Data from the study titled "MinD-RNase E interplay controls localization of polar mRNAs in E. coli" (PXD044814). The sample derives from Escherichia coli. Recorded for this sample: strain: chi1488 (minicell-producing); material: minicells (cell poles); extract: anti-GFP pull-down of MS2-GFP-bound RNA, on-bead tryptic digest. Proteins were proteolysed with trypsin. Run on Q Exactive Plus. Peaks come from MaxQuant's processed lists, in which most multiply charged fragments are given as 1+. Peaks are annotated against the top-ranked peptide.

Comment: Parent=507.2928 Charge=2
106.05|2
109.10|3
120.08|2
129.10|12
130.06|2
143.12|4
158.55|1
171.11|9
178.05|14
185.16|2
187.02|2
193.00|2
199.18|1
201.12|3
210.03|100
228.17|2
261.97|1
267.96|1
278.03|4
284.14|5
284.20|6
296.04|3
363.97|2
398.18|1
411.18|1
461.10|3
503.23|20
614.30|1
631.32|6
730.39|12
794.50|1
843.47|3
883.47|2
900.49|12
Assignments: 106.05 = y(1), 503.23 = y(4), 631.32 = y(5), 730.39 = y(6), 843.47 = y(7), 900.49 = y(8), 171.11 = b(2), 284.20 = b(3), 614.30 = y(5)-NH3, 883.47 = y(8)-NH3, 143.12 = a(2), 398.18 = internal PWN
Peptide call: LGIVKPWNS
Chance of being right: 99%
Alternative assignments: none
Chemical formula: C48H76N12O12 | Precursor error: +0.5 ppm | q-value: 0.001 | Taxon: Escherichia coli | Measured neutral mass: 1012.571 Da | Cleavage: one end was not made by the enzyme